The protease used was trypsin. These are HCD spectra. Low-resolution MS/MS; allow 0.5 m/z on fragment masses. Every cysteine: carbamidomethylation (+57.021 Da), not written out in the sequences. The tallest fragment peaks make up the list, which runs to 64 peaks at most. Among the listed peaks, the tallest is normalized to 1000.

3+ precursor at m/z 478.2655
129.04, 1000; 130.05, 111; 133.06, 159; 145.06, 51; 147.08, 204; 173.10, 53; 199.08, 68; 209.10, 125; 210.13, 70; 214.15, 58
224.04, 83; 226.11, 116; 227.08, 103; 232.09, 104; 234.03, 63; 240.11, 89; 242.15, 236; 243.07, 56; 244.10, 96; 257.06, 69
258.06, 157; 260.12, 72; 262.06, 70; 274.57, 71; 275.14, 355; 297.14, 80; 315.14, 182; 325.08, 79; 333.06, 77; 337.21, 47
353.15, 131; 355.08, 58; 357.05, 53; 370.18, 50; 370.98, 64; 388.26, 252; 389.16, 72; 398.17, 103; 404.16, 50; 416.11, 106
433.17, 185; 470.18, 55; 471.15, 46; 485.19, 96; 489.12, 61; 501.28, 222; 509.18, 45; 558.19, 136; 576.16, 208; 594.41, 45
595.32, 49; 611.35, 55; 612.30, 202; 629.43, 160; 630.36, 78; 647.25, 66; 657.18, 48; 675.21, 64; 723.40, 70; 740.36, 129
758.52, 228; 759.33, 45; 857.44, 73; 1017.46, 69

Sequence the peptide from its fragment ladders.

Since the precursor at m/z 478.2655 has charge 3+, its neutral mass is 1431.775 Da.

Reading from the C-terminal end, the y series starts at water plus a proton (19.018):
y1 147.08: +128.06 = K/Q
y2 275.14: +128.06 = K/Q
y3 388.26: +113.12 = L/I
y4 501.28: +113.02 = L/I
y5 629.43: +128.15 = K/Q
y6 758.52: +129.09 = E
y7 857.44: +98.92 = V
y8 1017.46: +160.02 = C(+57.02)
From the final y ion to the whole peptide (MH+): 415.32 = a gap (residues unknown)

b fragments, read from the N-terminus, starting with one proton (1.007):
b2 244.10: +243.09 = possibly D + K/Q, or E + N, or G + W, or R + S
b3 315.14: +71.04 = A
b4 416.11: +100.97 = T
b5 576.16: +160.05 = C(+57.02)
b6 675.21: +99.05 = V

Together the steps give {243.09}ATCVE(K/Q)LL(K/Q)(K/Q), with each open stretch written as its mass. Mass does not tell L from I, so L stands for either.

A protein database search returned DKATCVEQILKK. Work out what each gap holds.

243.09 = DK (calculated 243.122)
Its calculated mass is 1431.776 Da, and the precursor gives 1431.775.

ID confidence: 0.99
Peaks accounted for: y1+ 147.08, y2+ 275.14, y3+ 388.26, y4+ 501.28, y5+ 629.43, y6+ 758.52, y7+ 857.44, y8+ 1017.46, y8++ 509.18, y10++ 595.32, b2+ 244.10, b3+ 315.14, b4+ 416.11, b4++ 209.10, b5+ 576.16, b6+ 675.21, y1-H2O+ 129.04, y2-NH3+ 258.06, y5-H2O+ 611.35, y5-NH3+ 612.30, b2-H2O+ 226.11, b3-H2O+ 297.14, b4-H2O+ 398.17, b5-H2O+ 558.19, y3+ M+1 389.16, y5+ M+1 630.36, y6+ M+1 759.33